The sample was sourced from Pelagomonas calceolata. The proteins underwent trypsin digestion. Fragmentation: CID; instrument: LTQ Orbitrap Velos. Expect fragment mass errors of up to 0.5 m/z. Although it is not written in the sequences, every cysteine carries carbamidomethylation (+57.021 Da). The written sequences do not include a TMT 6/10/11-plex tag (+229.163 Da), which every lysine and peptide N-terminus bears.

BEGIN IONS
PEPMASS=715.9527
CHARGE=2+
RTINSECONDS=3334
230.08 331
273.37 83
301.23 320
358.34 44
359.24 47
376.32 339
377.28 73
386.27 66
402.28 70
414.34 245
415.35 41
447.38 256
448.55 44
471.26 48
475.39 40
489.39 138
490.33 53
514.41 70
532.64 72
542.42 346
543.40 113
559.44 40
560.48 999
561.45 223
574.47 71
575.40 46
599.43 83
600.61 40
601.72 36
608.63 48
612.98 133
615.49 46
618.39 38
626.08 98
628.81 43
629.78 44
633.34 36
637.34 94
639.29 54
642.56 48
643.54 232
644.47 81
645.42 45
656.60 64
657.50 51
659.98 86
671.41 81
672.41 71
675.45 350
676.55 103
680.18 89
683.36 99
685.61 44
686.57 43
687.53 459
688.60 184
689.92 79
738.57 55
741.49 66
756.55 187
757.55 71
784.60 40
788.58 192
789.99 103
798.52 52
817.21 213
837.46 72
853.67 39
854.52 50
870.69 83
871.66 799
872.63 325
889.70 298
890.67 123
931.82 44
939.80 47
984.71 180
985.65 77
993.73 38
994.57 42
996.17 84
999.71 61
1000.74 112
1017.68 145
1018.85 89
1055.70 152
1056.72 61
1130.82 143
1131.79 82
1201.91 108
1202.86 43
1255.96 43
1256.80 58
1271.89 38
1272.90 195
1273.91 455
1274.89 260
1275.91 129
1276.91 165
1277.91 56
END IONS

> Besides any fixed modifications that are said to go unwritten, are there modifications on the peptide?
None.

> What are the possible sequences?
ALQTIDLAK (99%)

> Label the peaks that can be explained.
a1 at 273.37, b1 at 301.23, y1-H2O at 358.34, y1-NH3 at 359.24, y1 at 376.32, y1 iso1 at 377.28, b2 at 414.34, b2 iso1 at 415.35, y2 at 447.38, y2 iso1 at 448.55, a3 at 514.41, b3 at 542.42, y3 at 560.48, y3 iso1 at 561.45, a4 at 615.49, b4 at 643.54, b4 iso1 at 644.47, y4 at 675.45, y4 iso1 at 676.55, b5-H2O at 738.57, b5 at 756.55, b5 iso1 at 757.55, y5 at 788.58, b6-NH3 at 854.52, b6 at 871.66, b6 iso1 at 872.63, y6 at 889.70, y6 iso1 at 890.67, b7 at 984.71, b7 iso1 at 985.65, y7-H2O at 999.71, y7 at 1017.68, y7 iso1 at 1018.85, b8 at 1055.70, b8 iso1 at 1056.72, y8 at 1130.82, y8 iso1 at 1131.79

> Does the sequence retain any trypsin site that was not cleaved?
None were missed.

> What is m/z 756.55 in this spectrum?
The ion observed at m/z 756.55 is b5. It represents the first 5 residues (ALQTI), charge 1+.

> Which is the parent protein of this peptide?
FHA domain-containing protein (PCAL00307_LOCUS4727, A0A7S3ZNZ0), residues 203 to 211 (not unique: other genes encoding it, 1).